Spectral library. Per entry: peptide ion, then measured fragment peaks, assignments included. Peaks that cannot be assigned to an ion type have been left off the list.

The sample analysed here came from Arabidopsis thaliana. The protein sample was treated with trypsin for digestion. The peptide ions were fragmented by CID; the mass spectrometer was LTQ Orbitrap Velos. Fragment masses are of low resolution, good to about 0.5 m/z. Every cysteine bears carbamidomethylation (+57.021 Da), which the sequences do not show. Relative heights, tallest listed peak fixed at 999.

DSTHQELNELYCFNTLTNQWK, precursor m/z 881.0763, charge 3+
575.3=383 y4 or b10-18(2+)
676.4=994 y5
729.0=360 y11-18(2+)
789.6=869 y6
790.5=290 y6 isotope
811.4=335 b7
819.5=299 b13(2+)
983.7=386 b16(2+)
987.5=363 y8-17
1004.6=564 y8
1034.2=466 b17(2+)
1054.5=584 b9
1134.6=382 y9-17
1146.2=312 b19-18(2+)
1151.6=288 y9
1155.2=767 b19(2+)
1167.6=715 b10
1168.6=279 b10 isotope
1248.3=999 b20(2+)
1330.6=441 b11
How sure: high

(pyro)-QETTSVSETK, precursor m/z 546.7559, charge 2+
248.2=97 y2
425.2=257 b4-18
443.2=175 b4
446.2=93 y4-18
464.2=999 y4
512.2=242 b5-18
563.3=191 y5
629.3=153 b6
650.3=474 y6
How sure: high

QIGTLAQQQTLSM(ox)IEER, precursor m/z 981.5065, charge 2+
383.2=131 b4-17
433.2=189 y3
496.2=162 b5-17
546.3=170 y4
567.3=178 b6-17
693.3=226 y5
716.4=423 y12-18(2+)
780.4=999 y6
781.4=187 y6 isotope
861.1=124 y15(2+)
893.4=550 y7
951.4=134 b9-17
994.5=234 y8
1052.6=146 b10-17
1122.5=707 y9
1123.5=137 y9 isotope
1250.6=730 y10
1378.6=436 y11
1379.7=164 y11 isotope
1449.8=574 y12
1450.7=135 y12 isotope
1562.9=129 y13
1721.0=136 y15
How sure: high